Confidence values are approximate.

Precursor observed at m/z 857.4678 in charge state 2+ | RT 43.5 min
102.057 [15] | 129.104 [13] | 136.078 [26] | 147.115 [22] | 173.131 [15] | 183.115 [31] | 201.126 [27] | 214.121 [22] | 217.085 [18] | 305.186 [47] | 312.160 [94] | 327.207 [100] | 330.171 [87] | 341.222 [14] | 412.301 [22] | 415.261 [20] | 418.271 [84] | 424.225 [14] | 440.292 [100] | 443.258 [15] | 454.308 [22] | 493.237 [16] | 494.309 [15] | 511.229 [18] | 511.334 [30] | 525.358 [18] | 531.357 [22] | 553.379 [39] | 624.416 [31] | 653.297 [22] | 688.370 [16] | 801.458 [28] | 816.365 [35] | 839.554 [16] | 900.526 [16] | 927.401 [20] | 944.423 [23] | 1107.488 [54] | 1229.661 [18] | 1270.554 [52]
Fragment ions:
- y_1, 147.12
- y_6, 688.37
- y_7, 801.46
- y_8, 900.53
- y_11, 1229.66
- a_2, 129.10
Peptide candidates: {"GVISQNNTVLNDQAIK": "90%"}
PTMs: none
Error: +8.9 ppm
Share of listed intensity explained: 9%
Residues the ladder does not order: G1-Q5, N6-T8, N11-I15
Likely interfering peptide: ISEIYYQYNDNYK [z=2] - b_2 201.13, b_3 330.17, y_3 424.23, b_4 443.26, y_5 653.30, y_6 816.37, y_7 944.42, y_8 1107.49, y_9 1270.55

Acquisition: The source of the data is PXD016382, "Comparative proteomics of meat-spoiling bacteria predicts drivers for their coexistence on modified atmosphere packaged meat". The sample: material: bacterial cells; medium: meat simulation medium; time: exponential growth phase. Digestion was done with trypsin. The peptide ions were fragmented by HCD; the mass spectrometer was Q Exactive HF-X.